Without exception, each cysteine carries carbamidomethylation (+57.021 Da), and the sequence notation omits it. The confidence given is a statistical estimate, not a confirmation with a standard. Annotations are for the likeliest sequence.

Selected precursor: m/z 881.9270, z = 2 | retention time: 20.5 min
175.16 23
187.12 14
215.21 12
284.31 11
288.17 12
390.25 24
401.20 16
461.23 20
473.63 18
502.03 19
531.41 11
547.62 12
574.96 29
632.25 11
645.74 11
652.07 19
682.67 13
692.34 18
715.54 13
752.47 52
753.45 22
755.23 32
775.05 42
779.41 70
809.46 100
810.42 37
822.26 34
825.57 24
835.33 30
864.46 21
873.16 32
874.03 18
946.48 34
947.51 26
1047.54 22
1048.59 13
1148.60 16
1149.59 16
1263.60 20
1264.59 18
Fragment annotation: 175.16 y1 +R | 390.25 y4 +GGT | 461.23 y5 +A | 752.47 y8 +PGH | 809.46 y9 +G | 946.48 y10 +H | 1047.54 y11 +T | 1148.60 y12 +T | 574.96 y12^2+ | 1263.60 y13 +D | 632.25 y13^2+ | 775.05 y16^2+ +GEV | 825.57 y17^2+ +T | 215.21 b2 +LT | 401.20 b4 +GE | 652.07 b13^2+ | 187.12 a2 | 873.16 precursor-H2O^2+ | 753.45 y8 M+1 | 810.42 y9 M+1 | 947.51 y10 M+1 | 1048.59 y11 M+1 | 1264.59 y13 M+1
Candidate: LTGEVDTTHGPGHAGGTR (confidence 0.99)
Chemical formula: C72H115N25O27; Monoisotopic mass: 1761.8394 Da; Error: +0.0 ppm; Explained intensity: 63%; Bonds covered: 12 of 17; Neutral mass: 1761.839 Da; Order not fixed by the main ion series: G3-E4, P11-H13, G15-T17

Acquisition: The sample comes from Mycolicibacterium smegmatis. The sample: material: whole cells; medium: Middlebrook 7H9; time: mid-exponential phase (OD600 0.8); genotype: nagA deletion mutant. Digest: trypsin. Instrument | Orbitrap Fusion. Fragment tolerance: 0.5 m/z.